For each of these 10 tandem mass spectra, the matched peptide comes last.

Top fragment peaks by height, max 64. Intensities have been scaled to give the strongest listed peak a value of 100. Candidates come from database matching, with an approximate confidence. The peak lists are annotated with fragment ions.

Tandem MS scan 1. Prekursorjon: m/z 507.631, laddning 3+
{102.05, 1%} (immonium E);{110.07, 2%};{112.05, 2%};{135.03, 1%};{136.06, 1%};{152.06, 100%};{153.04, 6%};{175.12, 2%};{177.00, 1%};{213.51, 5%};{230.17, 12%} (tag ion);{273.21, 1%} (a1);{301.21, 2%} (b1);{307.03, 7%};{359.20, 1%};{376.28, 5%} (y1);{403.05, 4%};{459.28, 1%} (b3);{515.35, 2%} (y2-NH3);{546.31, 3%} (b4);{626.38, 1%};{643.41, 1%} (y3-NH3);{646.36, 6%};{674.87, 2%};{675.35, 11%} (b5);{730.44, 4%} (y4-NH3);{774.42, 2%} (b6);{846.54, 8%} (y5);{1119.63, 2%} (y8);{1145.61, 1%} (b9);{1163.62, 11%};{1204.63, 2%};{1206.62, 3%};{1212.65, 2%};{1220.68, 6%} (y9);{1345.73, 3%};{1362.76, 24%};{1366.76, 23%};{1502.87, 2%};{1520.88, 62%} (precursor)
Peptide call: [TMT6plex]-ATGSEVSQRK[TMT6plex] (0.99)
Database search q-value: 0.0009
Order not shown by the fragments: S7-R9

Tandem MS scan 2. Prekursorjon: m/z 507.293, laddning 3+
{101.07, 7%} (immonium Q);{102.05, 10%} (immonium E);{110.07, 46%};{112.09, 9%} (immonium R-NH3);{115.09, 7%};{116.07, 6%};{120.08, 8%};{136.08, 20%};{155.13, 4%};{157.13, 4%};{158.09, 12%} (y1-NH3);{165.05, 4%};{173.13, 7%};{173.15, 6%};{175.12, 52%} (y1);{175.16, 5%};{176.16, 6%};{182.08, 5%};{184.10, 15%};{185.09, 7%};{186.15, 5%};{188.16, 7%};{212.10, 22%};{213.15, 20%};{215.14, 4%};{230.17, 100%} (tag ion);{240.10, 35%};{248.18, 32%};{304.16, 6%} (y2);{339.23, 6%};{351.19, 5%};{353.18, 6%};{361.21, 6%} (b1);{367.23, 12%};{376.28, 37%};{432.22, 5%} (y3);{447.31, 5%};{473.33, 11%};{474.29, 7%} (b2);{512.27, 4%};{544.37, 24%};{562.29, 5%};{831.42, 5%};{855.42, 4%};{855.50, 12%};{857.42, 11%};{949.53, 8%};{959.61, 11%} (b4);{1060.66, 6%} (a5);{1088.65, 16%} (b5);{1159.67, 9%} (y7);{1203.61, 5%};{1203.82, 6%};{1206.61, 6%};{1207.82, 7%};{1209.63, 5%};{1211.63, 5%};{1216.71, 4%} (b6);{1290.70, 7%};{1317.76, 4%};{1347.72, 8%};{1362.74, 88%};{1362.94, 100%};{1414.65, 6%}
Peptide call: [TMT6plex]-MLQK[TMT6plex]EQER (0.90)
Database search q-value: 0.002
Order not shown by the fragments: Q3-K4

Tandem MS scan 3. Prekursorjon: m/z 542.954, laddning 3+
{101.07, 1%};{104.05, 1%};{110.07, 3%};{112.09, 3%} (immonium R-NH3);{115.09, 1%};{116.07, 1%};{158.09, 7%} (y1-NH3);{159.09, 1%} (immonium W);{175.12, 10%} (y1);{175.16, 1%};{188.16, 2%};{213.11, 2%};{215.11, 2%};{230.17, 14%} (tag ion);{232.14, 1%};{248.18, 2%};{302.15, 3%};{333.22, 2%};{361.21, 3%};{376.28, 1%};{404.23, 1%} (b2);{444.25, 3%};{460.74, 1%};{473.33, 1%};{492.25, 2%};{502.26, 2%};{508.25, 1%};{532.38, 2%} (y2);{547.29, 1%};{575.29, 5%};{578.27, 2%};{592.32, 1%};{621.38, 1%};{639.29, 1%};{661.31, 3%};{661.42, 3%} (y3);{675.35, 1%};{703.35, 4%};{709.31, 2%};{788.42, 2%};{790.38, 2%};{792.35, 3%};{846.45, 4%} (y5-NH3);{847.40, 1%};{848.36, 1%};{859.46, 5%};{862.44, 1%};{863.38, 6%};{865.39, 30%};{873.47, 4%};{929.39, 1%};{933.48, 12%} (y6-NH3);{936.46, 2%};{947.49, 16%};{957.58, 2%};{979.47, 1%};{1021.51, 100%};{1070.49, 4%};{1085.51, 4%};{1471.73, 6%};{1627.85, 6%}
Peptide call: [TMT6plex]-SSWSSSDEK[TMT6plex]R (0.90)
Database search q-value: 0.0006
Order not shown by the fragments: S1-S2, W3-D7

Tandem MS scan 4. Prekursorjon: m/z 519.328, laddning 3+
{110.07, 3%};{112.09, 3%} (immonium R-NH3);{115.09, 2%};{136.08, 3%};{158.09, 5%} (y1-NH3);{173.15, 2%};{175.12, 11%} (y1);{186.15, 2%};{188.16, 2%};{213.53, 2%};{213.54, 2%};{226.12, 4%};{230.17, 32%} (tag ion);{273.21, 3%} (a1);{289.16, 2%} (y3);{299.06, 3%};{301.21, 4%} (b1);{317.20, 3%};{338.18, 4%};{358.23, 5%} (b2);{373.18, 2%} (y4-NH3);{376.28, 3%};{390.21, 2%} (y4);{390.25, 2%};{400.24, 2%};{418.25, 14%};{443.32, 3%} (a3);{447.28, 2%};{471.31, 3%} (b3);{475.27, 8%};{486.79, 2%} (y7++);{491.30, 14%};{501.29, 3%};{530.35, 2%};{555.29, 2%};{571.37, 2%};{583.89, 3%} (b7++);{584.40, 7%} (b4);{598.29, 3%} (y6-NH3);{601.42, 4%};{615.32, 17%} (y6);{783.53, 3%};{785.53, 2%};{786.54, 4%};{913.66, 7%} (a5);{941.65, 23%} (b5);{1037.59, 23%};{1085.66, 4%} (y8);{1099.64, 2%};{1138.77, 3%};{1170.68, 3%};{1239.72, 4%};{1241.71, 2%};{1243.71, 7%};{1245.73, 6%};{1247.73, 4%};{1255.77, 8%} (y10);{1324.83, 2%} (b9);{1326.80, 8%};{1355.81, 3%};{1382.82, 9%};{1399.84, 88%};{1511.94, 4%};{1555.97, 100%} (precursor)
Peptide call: [TMT6plex]-AGLLK[TMT6plex]PQTGGR (0.99)
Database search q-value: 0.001
Order not shown by the fragments: P6-Q7

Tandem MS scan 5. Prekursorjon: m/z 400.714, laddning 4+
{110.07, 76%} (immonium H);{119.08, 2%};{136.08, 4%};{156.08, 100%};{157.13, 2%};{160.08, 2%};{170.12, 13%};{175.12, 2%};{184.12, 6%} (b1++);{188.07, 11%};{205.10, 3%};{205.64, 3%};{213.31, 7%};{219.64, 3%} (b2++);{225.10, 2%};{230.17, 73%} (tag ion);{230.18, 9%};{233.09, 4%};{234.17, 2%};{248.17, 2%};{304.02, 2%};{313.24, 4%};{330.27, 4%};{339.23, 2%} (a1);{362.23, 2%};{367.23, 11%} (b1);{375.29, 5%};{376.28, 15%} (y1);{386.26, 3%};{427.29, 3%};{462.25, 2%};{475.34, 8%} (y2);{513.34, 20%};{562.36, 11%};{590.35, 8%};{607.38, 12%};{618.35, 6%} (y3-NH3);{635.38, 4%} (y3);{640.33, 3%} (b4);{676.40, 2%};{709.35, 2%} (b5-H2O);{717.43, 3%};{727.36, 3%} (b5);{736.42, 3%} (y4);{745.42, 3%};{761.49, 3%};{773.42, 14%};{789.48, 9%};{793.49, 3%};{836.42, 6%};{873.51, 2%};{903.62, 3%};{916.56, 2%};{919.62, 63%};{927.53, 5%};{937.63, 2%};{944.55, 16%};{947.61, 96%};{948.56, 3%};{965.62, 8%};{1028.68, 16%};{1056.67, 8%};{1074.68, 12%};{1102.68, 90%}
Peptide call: [TMT6plex]-HASDSHTC[Carbamidomethyl]VK[TMT6plex] (0.99)
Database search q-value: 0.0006
Order not shown by the fragments: S3-D4

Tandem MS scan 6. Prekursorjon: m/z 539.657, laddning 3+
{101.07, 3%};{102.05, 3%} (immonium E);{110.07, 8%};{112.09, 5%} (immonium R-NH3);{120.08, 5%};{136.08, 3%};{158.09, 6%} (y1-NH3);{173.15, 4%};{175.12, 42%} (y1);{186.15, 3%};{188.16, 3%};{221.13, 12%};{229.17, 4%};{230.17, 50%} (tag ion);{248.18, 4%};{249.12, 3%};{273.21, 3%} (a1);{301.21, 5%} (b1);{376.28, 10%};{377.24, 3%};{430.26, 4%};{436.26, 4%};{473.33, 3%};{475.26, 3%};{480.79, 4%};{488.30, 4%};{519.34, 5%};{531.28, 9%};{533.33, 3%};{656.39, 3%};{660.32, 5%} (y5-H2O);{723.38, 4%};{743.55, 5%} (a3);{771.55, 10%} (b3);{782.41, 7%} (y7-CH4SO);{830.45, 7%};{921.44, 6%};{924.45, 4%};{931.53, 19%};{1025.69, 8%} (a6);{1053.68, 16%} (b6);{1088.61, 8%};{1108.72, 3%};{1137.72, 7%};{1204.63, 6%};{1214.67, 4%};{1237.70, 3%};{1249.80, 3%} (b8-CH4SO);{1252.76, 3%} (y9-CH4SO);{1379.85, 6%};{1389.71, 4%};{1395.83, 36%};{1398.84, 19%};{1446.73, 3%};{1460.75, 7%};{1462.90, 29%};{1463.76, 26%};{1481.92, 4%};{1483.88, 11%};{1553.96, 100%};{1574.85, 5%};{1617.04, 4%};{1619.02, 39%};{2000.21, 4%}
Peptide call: [TMT6plex]-ALK[TMT6plex]PANM[Oxidation]LER (0.90)
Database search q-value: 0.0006
Order not shown by the fragments: L2-K3, P4-N6, M7-E9

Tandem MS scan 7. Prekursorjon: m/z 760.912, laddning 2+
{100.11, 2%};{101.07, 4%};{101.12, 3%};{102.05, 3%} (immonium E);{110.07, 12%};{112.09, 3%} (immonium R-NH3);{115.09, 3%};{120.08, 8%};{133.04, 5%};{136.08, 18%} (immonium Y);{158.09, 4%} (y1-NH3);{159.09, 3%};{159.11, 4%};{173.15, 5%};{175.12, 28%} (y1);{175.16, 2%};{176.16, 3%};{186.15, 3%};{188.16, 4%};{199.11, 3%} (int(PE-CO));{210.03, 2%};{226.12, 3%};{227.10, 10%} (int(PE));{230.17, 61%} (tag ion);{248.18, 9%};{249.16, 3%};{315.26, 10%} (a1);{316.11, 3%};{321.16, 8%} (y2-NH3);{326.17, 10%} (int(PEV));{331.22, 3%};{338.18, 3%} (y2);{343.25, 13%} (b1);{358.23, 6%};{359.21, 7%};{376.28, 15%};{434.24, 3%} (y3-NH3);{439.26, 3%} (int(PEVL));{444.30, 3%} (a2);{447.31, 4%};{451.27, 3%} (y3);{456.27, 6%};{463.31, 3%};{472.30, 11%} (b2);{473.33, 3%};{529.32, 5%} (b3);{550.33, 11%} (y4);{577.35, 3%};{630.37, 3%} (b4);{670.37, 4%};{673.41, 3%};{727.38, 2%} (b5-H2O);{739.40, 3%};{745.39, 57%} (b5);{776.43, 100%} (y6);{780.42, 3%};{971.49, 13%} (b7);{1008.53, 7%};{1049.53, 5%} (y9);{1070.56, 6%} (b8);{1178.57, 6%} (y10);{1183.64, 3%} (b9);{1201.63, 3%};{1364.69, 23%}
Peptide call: [TMT6plex]-LEGTDPEVLYR (0.99)
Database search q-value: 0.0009
Order not shown by the fragments: P6-E7

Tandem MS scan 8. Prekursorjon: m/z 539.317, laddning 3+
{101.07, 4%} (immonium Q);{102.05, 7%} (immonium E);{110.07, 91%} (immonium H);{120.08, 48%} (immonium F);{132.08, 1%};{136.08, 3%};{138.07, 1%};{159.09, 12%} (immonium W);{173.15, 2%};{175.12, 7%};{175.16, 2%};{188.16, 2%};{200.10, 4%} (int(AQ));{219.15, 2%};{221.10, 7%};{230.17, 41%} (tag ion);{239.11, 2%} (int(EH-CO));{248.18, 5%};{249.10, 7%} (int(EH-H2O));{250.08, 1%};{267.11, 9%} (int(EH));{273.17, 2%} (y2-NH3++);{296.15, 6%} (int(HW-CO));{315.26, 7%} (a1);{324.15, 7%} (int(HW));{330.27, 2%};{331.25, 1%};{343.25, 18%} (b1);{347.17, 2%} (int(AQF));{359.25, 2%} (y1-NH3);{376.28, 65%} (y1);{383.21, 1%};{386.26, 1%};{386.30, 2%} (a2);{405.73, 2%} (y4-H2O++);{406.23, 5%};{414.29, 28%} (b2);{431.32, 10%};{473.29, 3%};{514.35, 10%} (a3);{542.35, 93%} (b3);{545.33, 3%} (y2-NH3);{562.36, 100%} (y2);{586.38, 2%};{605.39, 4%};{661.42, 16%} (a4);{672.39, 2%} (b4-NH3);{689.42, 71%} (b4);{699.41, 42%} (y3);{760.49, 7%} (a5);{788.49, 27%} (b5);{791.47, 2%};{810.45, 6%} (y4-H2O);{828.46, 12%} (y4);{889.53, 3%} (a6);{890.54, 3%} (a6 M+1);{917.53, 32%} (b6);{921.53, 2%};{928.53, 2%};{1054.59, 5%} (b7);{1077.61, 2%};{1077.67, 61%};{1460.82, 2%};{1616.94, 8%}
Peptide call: [TMT6plex]-LAQFVEHWK[TMT6plex] (0.99)
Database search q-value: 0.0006
Order not shown by the fragments: none

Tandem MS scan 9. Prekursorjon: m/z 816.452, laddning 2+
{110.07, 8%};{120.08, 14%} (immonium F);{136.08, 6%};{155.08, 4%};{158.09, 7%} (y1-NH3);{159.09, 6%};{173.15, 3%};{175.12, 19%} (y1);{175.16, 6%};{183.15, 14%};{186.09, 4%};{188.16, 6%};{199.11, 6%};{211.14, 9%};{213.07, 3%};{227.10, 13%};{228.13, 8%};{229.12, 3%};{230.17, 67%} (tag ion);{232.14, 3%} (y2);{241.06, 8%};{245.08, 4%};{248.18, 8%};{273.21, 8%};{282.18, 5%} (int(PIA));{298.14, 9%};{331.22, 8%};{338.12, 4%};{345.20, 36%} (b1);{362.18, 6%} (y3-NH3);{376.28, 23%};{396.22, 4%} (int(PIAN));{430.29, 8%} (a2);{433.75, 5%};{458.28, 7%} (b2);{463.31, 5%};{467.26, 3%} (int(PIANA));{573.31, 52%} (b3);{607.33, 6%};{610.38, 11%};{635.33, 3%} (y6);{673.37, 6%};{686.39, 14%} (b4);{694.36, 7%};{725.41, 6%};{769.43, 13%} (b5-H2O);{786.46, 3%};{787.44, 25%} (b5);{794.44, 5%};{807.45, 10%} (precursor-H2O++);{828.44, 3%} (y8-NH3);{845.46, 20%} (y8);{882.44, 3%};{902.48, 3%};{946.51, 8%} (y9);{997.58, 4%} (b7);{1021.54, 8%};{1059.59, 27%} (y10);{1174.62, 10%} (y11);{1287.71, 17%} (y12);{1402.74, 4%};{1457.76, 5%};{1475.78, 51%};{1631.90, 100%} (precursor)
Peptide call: [TMT6plex]-DIDITPIANAFGR (0.99)
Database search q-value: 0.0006
Order not shown by the fragments: P6-I7, A8-F11

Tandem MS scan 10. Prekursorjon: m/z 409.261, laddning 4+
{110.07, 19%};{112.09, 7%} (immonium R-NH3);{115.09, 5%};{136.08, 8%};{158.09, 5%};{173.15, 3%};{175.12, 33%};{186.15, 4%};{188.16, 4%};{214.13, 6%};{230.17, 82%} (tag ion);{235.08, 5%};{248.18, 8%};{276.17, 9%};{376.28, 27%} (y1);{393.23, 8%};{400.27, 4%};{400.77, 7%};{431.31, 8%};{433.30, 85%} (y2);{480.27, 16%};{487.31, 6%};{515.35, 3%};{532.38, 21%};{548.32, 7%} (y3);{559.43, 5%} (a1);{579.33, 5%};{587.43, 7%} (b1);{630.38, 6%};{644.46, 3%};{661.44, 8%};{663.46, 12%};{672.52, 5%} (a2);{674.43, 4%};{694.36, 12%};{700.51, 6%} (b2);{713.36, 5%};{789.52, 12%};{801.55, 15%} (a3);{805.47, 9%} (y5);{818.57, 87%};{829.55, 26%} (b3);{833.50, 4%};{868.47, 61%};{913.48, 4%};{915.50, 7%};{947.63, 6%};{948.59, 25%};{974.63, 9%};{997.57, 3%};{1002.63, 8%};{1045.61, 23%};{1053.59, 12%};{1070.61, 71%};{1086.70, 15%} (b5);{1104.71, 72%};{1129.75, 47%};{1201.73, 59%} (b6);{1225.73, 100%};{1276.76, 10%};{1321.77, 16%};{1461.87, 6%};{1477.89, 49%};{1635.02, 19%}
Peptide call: [TMT6plex]-K[TMT6plex]IETRDGK[TMT6plex] (0.99)
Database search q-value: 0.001
Order not shown by the fragments: T4-R5

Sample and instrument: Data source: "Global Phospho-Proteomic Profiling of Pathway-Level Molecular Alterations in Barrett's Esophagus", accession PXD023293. Organism of origin: Homo sapiens. Cleaved with trypsin. Spectra were acquired on Q Exactive HF-X. Fragment peaks have been charge-reduced to 1+ wherever their charge could be determined.